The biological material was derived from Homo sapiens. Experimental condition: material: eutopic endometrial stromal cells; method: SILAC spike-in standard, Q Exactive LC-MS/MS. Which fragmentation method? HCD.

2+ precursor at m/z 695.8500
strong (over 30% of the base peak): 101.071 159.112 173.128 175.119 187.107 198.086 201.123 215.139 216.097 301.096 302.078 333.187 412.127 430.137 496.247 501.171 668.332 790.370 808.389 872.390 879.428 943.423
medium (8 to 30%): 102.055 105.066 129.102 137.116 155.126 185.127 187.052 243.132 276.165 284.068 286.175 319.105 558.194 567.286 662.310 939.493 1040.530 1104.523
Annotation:
- 102.055: imm(E)
- 129.102: y1-H2O
- 1040.530: y11
Interpretation: (+42.01)-GPPGPAGEKGAPGEK - 0.60 or another sequence or form - 0.40